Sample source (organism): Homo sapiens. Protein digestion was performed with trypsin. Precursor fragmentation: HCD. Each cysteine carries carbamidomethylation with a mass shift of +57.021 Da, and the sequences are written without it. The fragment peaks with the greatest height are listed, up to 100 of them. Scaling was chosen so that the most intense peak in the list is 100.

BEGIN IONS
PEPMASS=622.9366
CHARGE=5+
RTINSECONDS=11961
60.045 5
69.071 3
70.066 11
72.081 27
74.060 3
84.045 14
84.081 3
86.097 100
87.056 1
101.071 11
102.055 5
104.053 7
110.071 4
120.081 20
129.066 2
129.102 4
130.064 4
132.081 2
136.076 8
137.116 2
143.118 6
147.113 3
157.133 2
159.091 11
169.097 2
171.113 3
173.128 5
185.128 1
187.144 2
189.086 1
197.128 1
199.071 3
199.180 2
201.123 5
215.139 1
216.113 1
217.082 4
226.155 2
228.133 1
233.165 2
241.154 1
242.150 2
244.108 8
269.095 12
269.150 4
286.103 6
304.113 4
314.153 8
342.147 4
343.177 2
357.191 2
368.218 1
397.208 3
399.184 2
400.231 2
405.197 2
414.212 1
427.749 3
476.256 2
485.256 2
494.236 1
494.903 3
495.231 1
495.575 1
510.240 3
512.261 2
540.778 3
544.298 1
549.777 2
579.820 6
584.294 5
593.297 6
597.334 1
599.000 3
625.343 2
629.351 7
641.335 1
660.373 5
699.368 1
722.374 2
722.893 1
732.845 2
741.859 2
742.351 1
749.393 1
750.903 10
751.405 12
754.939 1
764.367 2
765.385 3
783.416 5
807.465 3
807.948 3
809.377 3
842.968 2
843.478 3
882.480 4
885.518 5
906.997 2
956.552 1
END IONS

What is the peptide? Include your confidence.
LFNHLSAVSESIQALGWVAMAPKPGPYVK
Confidence in the match: 0.99

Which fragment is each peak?
Imm-L/I 86.097
Imm-V 72.081
Imm-F 120.081
Imm-E-H2O 84.045
y14++ isotope 751.405
Imm-W 159.091
Imm-Q 101.071
Imm-P 70.066
y14++ 750.903
Imm-Y 136.076
GW internal 244.108
y12++ 629.351
Imm-M 104.053
SES-H2O internal 286.103
y11++ 579.820
b11++ 593.297
AV-CO internal 143.118
b11-H2O++ 584.294
LS-CO internal 173.128
b7 783.416
LS internal 201.123
y8 885.518
y6 660.373
Imm-E 102.055
Imm-S 60.045
b8 882.480
y1-H2O 129.102
Imm-H 110.071
SE internal 217.082
SES internal 304.113
SE-H2O internal 199.071
AV internal 171.113
y1++ 74.060
y1 147.113
b10-H2O++ 540.778
Imm-K-NH3 84.081
GWV internal 343.177
b9-H2O++ 476.256
y16++ 842.968
b9++ 485.256
IQ internal 242.150
b5 625.343
AL-CO internal 157.133
b3-H2O 357.191
b4 512.261
a2 233.165
PK internal 226.155
AP internal 169.097
y17++ 906.997
b10++ 549.777
SE-CO internal 189.086
Imm-N 87.056
b14++ 749.393
AL internal 185.128
GWVA internal 414.212
b12-NH3++ 641.335
y9 956.552
y10++ 544.298
b4-NH3 495.231
GW-CO internal 216.113

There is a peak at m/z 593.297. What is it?
The signal at m/z 593.297 is annotated b11++: the first 11 residues (LFNHLSAVSES), charge 2+.

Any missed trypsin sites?
No.

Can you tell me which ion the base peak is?
For m/z 86.097, the assignment is Imm-L/I: the immonium ion of leucine or isoleucine.